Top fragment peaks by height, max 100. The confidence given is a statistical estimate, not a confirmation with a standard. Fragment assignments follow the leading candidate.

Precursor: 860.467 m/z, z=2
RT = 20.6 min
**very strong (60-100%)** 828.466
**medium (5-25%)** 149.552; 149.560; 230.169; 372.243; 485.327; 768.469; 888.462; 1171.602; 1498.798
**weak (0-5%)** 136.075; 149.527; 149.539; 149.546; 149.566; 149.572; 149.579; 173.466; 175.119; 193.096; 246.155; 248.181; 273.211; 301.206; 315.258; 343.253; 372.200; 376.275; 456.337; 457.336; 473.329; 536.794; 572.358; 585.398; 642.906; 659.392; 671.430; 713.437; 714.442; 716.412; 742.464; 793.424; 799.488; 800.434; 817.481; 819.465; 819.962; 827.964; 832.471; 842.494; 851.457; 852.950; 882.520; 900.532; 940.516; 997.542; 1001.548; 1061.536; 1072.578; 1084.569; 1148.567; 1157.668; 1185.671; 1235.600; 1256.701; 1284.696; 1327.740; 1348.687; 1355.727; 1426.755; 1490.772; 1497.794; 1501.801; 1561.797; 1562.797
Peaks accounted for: y1+ (175.119); y2+ (246.155); y8+ (832.471); y11+ (1061.536); y12+ (1148.567); y13+ (1235.600); y14+ (1348.687); b1+ (301.206); b2+ (372.243); b3+ (485.327); b4+ (572.358); b5+ (659.392); b6+ (716.412); b8+ (888.462); b9+ (1001.548); b10+ (1072.578); b11+ (1185.671); b12+ (1256.701); b13+ (1327.740); y8-CH4SO+ (768.469); y10-CH4SO+ (940.516); y11-CH4SO+ (997.542); y12-CH4SO+ (1084.569); y13-CH4SO+ (1171.602); y15-CH4SO+ (1355.727); a1+ (273.211); a3+ (457.336); a11+ (1157.668); parent-CH4SO++ (828.466); parent-H2O++ (851.457); cleaved tag (230.169)
Candidates, best first:
#1 [TMT6plex]-AALSSGGDLAIAAM[Oxidation]AR, probability 0.99
PTMs: a TMT 6/10/11-plex tag on the N-terminus and oxidation on M14 | Theoretical neutral mass: 1718.9188 Da | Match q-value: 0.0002 | Source protein: pyridoxal 5'-phosphate synthase (glutamine hydrolyzing) (CTHT_0037170, G0S7V9) | Location: 186-201 | Observed mass: 1718.919 Da | Order not fixed by the main ion series: G7-D8

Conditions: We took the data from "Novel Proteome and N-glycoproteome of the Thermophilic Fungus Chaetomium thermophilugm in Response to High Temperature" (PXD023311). Species sampled: Thermochaetoides thermophila. The sample: strain: CGMCC 3.17990; material: mycelium; medium: CCM medium; time: 3 days growth; temperature: 30, 50 and 55 °C mixed in one TMT set; fraction: 10. For digestion, trypsin was used. The mass spectrometer used was Q Exactive Plus, with HCD as the fragmentation method.